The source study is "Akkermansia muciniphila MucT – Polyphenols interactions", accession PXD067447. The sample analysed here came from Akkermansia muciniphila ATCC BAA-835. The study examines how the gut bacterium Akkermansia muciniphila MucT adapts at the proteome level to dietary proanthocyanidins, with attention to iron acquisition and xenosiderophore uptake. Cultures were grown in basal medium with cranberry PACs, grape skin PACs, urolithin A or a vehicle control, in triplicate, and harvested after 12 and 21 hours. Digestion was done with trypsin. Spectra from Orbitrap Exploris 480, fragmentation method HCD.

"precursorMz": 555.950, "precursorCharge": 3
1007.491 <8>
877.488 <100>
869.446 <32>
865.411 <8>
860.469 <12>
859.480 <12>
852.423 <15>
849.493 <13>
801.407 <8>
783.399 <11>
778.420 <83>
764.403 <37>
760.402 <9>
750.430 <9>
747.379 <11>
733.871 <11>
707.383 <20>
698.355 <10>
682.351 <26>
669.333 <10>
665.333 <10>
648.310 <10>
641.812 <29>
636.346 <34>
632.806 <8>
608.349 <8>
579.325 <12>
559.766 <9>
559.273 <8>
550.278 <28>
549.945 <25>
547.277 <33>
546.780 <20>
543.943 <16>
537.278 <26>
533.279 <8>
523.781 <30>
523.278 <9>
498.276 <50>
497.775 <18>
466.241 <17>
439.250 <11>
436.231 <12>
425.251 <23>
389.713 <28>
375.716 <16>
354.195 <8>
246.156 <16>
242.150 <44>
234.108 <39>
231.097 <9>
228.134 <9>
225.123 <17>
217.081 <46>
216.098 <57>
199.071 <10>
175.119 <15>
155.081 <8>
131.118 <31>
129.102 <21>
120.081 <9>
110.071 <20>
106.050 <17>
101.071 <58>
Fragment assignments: 101.07 is a1, 641.81 is y11 2+, 550.28 is parent-NH3 3+, 682.35 is y6, 549.95 is parent-H2O 3+, 129.10 is y1-H2O, 110.07 is imm. H, 783.40 is y7, 733.87 is y13 2+, 698.36 is y12 2+, 559.77 is y10-NH3 2+, 120.08 is imm. F, 1007.49 is y9, 559.27 is y10-H2O 2+, 632.81 is y11-H2O 2+
Match: QAALFQSHTPHEATK [0.90]
Modifications: none; Explained intensity: 20%; Bond coverage: 6 of 14; Taxon: Akkermansia muciniphila; Residues whose order the peaks leave open: Q1-A2, F5-Q6, S7-H8, P10-K15
Further peaks fit a co-eluting peptide: LQSIHQAVQS/2 at m/z 555.80, with 106.05 is y1, 234.11 is y2, 242.15 is b2, 579.33 is b5, 669.33 is y6, 707.38 is b6, 778.42 is b7, 869.45 is y8, 877.49 is b8